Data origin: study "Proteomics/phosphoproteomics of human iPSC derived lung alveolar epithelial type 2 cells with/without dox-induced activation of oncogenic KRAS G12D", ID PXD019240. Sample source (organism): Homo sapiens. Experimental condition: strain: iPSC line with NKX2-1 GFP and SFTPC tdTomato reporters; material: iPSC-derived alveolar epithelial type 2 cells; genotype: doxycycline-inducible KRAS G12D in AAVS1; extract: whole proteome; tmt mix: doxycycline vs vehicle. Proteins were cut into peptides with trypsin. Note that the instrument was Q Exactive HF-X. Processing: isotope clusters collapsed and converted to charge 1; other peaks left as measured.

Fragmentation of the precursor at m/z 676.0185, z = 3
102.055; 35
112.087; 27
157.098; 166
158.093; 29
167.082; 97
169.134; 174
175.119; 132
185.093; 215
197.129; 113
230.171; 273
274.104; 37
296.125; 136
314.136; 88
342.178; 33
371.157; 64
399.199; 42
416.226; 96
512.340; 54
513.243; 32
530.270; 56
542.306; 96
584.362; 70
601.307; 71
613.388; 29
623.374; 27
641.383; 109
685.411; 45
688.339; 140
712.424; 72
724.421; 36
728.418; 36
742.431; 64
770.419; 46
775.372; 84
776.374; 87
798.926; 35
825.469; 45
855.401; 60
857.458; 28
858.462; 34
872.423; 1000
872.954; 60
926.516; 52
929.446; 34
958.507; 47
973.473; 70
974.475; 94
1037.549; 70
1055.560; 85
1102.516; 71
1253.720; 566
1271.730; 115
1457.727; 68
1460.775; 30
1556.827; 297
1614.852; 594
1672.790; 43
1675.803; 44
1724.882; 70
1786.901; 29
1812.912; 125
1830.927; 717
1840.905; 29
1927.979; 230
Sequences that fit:
1) VPSEGPK[+229.1629]ETPSSANGPSR (confidence 99%)
Modifications: a TMT 6/10/11-plex tag on K7; Elemental formula: C82[13C]4H141N24[15N]O31; Calculated mass: 2025.0330 Da; Error: +0.3 ppm; Explained intensity: 48%; Bonds covered: 11 of 17; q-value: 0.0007; Protein match: BAG family molecular chaperone regulator 3 (BAG3, O95817); Observed mass: 2025.034 Da
Assignments: imm E at 102.055 | imm R-NH3 at 112.087 | y1-NH3 at 158.093 | a2 at 169.134 | y1 at 175.119 | b2 at 197.129 | intact tag at 230.171 | SEG internal at 274.104 | PSE-H2O internal at 296.125 | PSE internal at 314.136 | y3-NH3 at 342.178 | PSEG internal at 371.157 | y4-NH3 at 399.199 | y4 at 416.226 | GPK[+229.1629] internal at 512.340 | y5-NH3 at 513.243 | y5 at 530.270 | PK[+229.1629]E internal at 584.362 | y6 at 601.307 | EGPK[+229.1629] internal at 641.383 | PK[+229.1629]ET internal at 685.411 | y7 at 688.339 | y8 at 775.372 | PSEGPK[+229.1629] internal at 825.469 | y9-NH3 at 855.401 | y9 at 872.423 | y10 at 973.473 | y11 at 1102.516 | y13 at 1556.827 | y15-H2O at 1724.882 | y16-NH3 at 1812.912